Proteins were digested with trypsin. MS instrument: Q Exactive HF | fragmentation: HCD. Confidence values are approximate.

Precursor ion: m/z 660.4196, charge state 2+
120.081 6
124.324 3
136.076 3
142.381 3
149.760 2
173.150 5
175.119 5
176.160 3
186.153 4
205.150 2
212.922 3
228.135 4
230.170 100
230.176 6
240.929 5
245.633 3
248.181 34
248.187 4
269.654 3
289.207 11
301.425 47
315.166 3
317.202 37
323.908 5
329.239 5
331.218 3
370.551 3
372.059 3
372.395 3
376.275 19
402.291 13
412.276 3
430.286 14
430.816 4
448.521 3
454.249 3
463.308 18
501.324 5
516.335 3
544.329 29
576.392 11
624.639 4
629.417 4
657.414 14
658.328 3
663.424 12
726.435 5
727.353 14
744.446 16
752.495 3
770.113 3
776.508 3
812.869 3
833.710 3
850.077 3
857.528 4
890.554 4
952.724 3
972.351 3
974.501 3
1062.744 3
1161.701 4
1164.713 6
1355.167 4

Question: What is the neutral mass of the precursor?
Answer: The value is 1318.825 Da, the product of (m/z − 1.00728) and 2.

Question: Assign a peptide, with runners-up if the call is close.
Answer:
1) [TMT6plex]-SLNLSLSK[TMT6plex], very strong

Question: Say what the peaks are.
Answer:
m/z 230.170: whole tag
m/z 289.207: a1
m/z 315.166: internal NLS
m/z 317.202: b1
m/z 376.275: y1
m/z 402.291: a2
m/z 412.276: b2-H2O
m/z 430.286: b2
m/z 463.308: y2
m/z 516.335: a3
m/z 544.329: b3
m/z 576.392: y3
m/z 629.417: a4
m/z 657.414: b4
m/z 663.424: y4
m/z 726.435: b5-H2O
m/z 744.446: b5
m/z 776.508: y5
m/z 857.528: b6
m/z 890.554: y6

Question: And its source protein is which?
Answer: Centriolin (Cntrl, A2AL36), residues 102 to 109.